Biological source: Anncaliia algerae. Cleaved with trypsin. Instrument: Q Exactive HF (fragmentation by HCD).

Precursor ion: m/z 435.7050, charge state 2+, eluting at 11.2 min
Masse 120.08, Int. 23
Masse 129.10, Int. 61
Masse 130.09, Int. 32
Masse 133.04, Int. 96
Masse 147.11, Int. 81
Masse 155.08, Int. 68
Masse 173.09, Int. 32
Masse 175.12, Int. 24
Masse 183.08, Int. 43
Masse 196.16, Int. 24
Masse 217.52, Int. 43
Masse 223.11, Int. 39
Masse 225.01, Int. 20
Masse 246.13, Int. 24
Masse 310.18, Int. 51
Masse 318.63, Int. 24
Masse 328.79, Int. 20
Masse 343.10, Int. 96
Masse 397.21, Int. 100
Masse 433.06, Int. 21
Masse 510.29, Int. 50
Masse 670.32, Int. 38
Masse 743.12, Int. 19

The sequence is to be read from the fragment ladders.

The precursor's neutral mass is 869.395 Da, given m/z 435.7050 and charge 2+.

Series: y; read from: C-terminus; start: water plus a proton (19.018):
y1 147.11: +128.09 = K
y2 310.18: +163.07 = Y
y3 397.21: +87.03 = S
y4 510.29: +113.08 = L/I
y5 670.32: +160.03 = C(+57.02)
Final y -> MH+: 200.08 = possibly A + E (order not shown)

From these steps alone: [200.08 Da]C[+57.0215]LSYK. Any L could be I.

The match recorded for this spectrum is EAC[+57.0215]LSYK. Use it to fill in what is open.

200.08 = EA (calculated 200.080)
Total: 869.395 Da calculated, 869.395 Da from the precursor.

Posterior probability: 0.99
Fragment assignments: 397.21 (y3); 343.10 (b3-H2O); 133.04 (imm. C(cam)); 147.11 (y1); 129.10 (y1-H2O); 310.18 (y2); 510.29 (y4); 183.08 (b2-H2O); 670.32 (y5); 173.09 (a2); 130.09 (y1-NH3)